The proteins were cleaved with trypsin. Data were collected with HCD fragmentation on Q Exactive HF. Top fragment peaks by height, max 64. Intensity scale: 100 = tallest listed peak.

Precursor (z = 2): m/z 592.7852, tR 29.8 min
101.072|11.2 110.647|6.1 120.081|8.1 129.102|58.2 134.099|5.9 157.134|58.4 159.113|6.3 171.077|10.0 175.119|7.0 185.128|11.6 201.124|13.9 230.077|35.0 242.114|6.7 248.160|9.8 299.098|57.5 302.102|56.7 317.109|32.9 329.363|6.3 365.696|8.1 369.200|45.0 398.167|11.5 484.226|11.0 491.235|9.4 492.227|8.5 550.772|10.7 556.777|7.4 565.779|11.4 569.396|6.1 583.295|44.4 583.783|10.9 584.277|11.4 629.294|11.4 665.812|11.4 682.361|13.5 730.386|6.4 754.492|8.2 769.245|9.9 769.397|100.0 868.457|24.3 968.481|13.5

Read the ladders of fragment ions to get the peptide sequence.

With a charge of 2+, the precursor at m/z 592.7852 amounts to 1183.556 Da as a neutral molecule.

y series, C-terminal residue first, counted from water plus a proton (19.018):
y1 175.119: +156.101 = R
y3 369.200: +194.081 = a gap consistent with G + H
y4 484.226: +115.026 = D
y5 583.295: +99.069 = V
y6 682.361: +99.066 = V
y7 769.397: +87.036 = S
y8 868.457: +99.060 = V
The last y ion falls 316.11 short of MH+, which corresponds to a gap, left open

With a proton (1.007) as the starting point, the b ladder from the N-terminus reads:
b2 230.077: +229.070 = a gap consistent with D + N
b3 317.109: +87.032 = S

From these steps alone: [229.070]SVSVVD[194.081]R.

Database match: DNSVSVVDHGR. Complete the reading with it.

DN accounts for the 229.070 gap (calc. 229.070).
HG accounts for the 194.081 gap (calc. 194.080).
The whole peptide comes to 1183.558 Da, against 1183.556 measured.

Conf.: 0.99
Assigned peaks:
175.119	y1
230.077	b2
299.098	b3-18
317.109	b3
369.200	y3
398.167	b4-18
484.226	y4
583.295	y5
583.783	precursor-18^2
584.277	precursor-17^2
682.361	y6
769.397	y7
868.457	y8